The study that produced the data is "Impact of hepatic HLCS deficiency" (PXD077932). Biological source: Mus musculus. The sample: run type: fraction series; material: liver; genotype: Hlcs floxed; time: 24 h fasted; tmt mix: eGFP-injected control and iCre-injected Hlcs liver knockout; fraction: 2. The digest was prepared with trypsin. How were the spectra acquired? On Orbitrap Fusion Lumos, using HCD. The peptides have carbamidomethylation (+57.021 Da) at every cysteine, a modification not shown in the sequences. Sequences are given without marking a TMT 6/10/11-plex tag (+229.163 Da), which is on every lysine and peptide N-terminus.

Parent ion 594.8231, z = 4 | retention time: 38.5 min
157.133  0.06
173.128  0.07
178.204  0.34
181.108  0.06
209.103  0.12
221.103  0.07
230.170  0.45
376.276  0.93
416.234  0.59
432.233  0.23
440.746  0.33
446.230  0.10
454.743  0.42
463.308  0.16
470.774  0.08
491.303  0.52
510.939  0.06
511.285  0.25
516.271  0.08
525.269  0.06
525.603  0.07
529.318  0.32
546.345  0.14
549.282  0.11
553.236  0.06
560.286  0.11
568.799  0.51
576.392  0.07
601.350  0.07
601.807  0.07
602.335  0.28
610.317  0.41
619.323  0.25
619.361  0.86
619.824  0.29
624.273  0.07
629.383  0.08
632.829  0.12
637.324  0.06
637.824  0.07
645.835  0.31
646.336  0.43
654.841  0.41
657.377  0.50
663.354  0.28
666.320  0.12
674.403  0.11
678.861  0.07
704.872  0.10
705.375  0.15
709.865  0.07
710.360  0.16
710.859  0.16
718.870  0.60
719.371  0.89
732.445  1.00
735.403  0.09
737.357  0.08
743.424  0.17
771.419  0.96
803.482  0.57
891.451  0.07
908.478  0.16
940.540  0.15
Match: ADLQNHLDTAQHALQDK, very high
Theoretical neutral mass: 2375.2599 Da | Explained intensity: 81% | Bonds covered: 15 of 16 | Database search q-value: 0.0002 | Species: Mus musculus | Observed mass: 2375.263 Da | Order not shown by the fragments: A1-D2
Interpreted peaks: 181.108 = internal HA-28, 209.103 = internal HA, 230.170 = whole tag, 376.276 = y1, 416.234 = b2, 446.230 = b6-17^2, 454.743 = b6^2, 470.774 = y6^2, 491.303 = y2, 511.285 = b7^2, 525.269 = b12^3, 525.603 = b12^3+i, 529.318 = b3, 560.286 = b8-17^2, 568.799 = b8^2, 601.350 = y3-18, 602.335 = y3-17, 610.317 = b9-18^2, 619.323 = b9^2, 619.361 = y3, 619.824 = b9^2+i, 629.383 = a4, 645.835 = b10-18^2, 646.336 = b10-18^2+i, 654.841 = b10^2, 657.377 = b4, 709.865 = b11-18^2, 710.360 = b11-17^2, 710.859 = b11-17^2+i, 718.870 = b11^2, 719.371 = b11^2+i, 732.445 = y4, 743.424 = a5, 771.419 = b5, 803.482 = y5, 891.451 = b6-17, 908.478 = b6, 940.540 = y6